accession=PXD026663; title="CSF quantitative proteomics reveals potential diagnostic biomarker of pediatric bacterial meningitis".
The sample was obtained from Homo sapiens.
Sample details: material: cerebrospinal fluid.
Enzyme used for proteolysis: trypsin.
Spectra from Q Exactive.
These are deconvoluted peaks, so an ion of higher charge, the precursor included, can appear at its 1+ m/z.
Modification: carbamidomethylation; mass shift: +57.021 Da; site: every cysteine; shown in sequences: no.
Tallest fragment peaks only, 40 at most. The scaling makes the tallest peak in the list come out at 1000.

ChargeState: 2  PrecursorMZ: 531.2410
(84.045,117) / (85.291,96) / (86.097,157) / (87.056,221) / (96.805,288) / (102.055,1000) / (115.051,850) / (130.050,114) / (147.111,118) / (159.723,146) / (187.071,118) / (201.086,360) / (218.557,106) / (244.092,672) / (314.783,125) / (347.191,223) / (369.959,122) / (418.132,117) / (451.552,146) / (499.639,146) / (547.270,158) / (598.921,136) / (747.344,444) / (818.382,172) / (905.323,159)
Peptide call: GGEAAEAEAEK
How sure: almost certain
Elemental formula: C42H68N12O20
Calculated mass: 1060.4673 Da
Error: +0.2 ppm
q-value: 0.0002
Protein match: Metallothionein-3 (MT3, P25713)
Residues: 53-63
Order taken from the database: A5-E6, A7-E8, A9-E10
Ions assigned: 102.055 (imm E), 115.051 (b2), 244.092 (b3), 747.344 (y7), 201.086 (int EA), 347.191 (y3), 87.056 (a2), 818.382 (y8), 547.270 (y5), 147.111 (y1), 187.071 (int GE), 84.045 (imm E-H2O)